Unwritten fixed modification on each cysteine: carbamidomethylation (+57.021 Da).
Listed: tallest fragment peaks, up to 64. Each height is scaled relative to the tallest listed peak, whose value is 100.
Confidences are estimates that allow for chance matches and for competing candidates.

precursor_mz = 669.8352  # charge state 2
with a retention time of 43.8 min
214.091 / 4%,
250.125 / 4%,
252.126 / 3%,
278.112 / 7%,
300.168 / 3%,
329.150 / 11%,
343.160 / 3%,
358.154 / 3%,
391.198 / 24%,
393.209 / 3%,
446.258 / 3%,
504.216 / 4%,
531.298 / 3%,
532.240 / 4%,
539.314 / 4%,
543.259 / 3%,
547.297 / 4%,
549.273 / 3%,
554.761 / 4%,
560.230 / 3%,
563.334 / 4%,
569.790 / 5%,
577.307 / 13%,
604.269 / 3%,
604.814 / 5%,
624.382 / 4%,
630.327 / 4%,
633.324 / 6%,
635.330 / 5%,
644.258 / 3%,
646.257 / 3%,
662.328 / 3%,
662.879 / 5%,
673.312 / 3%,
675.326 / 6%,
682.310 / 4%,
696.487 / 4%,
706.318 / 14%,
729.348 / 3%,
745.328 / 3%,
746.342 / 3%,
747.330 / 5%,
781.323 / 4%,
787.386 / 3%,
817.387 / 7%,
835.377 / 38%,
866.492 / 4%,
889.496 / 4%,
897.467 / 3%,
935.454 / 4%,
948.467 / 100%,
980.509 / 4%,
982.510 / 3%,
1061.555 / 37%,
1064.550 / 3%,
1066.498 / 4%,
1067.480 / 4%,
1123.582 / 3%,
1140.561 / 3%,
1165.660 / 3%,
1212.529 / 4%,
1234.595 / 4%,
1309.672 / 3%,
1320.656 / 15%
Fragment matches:
y4 446.258
y5 577.307
y7 835.377
y8 948.467
y9 1061.555
b2 278.112
b3 391.198
b5 633.324
y7-H2O 817.387
b6-NH3 745.328
Best match: NYILEEMEGLK
Confidence: 99%
Precursor error: +1.6 ppm
Matched intensity: 52%
Backbone bonds with an ion: 6 of 10
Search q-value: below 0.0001
Protein match: 23S rRNA m(5)U-1939 methyltransferase (SAMN05444388_105246, A0A1M5P5U8)
Residues: 282-292
Taxon: Flavobacterium johnsoniae
Measured neutral mass: 1337.656 Da
Order taken from the database: N1-Y2, E8-K11

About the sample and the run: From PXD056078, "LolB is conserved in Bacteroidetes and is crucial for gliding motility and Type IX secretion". Material from Flavobacterium johnsoniae was analysed. Proteolytic enzyme: trypsin. Data were collected on timsTOF Pro.